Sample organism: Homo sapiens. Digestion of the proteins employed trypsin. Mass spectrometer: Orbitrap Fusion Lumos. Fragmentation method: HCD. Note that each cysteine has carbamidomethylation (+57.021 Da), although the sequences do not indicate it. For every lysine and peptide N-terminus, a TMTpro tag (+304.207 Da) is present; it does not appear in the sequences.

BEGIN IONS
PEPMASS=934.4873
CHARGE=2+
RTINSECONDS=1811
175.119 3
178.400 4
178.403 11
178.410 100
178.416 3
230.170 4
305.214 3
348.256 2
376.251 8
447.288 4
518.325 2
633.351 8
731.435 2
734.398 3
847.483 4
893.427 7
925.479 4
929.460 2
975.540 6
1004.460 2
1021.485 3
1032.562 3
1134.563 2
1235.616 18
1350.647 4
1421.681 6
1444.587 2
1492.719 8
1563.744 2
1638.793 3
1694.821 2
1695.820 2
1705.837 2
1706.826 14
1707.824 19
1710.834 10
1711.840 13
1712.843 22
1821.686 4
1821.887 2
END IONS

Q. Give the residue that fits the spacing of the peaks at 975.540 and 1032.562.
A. The spacing comes out at 57.022. That corresponds to glycine (G), residue mass 57.021.

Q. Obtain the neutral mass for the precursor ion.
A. M = (m/z − 1.00728) × 2 = 1866.960 Da.

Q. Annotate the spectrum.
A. 175.119 y1 +R, 893.427 y8, 1021.485 y9 +Q, 1134.563 y10 +L, 1235.616 y11 +T, 1350.647 y12 +D, 1421.681 y13 +A, 1492.719 y14 +A, 376.251 b1 +A, 447.288 b2 +A, 518.325 b3 +A, 633.351 b4 +D, 734.398 b5 +T, 847.483 b6 +L, 975.540 b7 +Q, 1032.562 b8 +G, 1004.460 y9-NH3, 348.256 a1, 925.479 p-H2O 2+, 305.214 tag ion

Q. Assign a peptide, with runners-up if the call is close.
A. AAADTLQGPMQAAYR, probability 99%

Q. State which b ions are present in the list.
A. b1, b2, b3, b4, b5, b6, b7 and b8.

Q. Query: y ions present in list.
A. y1, y8, y9, y10, y11, y12, y13 and y14.

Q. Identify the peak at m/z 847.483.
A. The signal at m/z 847.483 is annotated b6: the first 6 residues (AAADTL), charge 1+.